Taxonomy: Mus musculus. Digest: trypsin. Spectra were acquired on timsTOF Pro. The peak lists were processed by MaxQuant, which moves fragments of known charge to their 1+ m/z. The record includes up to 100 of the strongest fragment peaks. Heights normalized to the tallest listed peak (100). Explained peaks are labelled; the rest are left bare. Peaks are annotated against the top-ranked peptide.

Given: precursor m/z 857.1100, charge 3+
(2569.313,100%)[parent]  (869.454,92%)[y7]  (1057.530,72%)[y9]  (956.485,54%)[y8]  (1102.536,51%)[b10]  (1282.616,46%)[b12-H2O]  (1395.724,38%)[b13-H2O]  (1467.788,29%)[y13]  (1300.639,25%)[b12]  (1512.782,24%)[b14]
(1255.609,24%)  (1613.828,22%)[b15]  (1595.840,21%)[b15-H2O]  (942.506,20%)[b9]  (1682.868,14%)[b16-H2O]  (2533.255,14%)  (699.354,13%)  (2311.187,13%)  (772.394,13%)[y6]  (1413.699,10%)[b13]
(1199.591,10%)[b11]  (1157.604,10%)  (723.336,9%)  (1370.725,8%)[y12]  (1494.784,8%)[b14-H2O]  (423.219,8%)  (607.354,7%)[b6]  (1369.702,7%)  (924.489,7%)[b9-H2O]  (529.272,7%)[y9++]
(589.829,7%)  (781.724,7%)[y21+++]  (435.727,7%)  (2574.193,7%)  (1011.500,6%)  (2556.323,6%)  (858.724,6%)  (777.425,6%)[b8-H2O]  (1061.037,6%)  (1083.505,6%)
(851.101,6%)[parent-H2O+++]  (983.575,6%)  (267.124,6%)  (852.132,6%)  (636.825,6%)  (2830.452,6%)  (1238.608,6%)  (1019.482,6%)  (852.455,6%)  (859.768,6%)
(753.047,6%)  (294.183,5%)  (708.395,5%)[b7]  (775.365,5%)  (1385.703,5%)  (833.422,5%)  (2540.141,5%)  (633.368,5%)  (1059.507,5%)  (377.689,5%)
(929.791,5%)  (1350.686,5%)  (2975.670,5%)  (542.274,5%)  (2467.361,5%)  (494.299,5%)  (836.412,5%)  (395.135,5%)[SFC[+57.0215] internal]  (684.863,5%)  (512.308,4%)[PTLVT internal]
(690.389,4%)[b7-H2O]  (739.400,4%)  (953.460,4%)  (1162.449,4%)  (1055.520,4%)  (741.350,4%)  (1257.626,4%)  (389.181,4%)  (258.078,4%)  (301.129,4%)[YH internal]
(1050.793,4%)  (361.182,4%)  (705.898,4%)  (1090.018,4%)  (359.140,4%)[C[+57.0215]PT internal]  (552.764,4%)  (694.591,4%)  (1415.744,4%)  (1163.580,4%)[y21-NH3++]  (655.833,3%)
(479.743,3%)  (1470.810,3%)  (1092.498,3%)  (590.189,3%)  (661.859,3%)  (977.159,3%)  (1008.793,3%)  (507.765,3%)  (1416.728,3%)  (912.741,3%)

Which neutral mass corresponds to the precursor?
2568.308 Da, where the mass equals 3 times (m/z − 1.00728).

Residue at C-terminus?
Lysine [K].

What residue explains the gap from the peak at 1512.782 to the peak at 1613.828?
The peaks are 101.046 apart, matching threonine (T) with residue mass 101.048.

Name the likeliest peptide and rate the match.
LLSHGVTSFC[+57.0215]PTLVTSPPEVYHK 99%